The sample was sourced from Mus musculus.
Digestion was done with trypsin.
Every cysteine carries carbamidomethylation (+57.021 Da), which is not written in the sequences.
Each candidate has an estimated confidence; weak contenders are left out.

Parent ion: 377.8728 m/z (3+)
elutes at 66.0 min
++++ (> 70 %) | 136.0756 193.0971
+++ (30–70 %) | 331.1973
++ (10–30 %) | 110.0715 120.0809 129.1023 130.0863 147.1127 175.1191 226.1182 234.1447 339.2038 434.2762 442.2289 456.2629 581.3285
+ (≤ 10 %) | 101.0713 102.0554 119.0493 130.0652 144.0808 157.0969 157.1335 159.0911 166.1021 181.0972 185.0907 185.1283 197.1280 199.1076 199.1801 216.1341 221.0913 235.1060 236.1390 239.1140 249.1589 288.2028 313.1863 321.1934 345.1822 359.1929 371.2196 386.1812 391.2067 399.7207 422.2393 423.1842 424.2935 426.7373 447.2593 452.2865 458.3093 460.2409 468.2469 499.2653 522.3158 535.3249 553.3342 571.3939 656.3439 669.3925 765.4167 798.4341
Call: GYLD[Dehydrated]KLEPSK
Probability: 85%
Runners-up: none in contention
Mods: dehydration on D4
Chemical formula: C52H82N12O16
Error: -0.5 ppm
Measured neutral mass: 1130.597 Da
Fragment ions: 136.0756 (imm Y), 193.0971 (a(2)), 331.1973 (y(3)), 456.2629 (y(8)^2), 129.1023 (y(1)-18), 147.1127 (y(1)), 130.0863 (y(1)-17), 339.2038 (LD[Dehydrated]K internal), 442.2289 (y(4)-18), 234.1447 (y(2)), 226.1182 (D[Dehydrated]K internal), 399.7207 (y(7)^2), 798.4341 (y(7)), 452.2865 (LD[Dehydrated]KL internal), 447.2593 (y(8)-18^2), 460.2409 (y(4)), 216.1341 (y(2)-18), 221.0913 (b(2)), 313.1863 (y(3)-18), 102.0554 (imm E), 468.2469 (D[Dehydrated]KLE internal), 185.0907 (PS internal), 166.1021 (y(3)^2), 391.2067 (y(7)-17^2), 157.0969 (y(3)-18^2)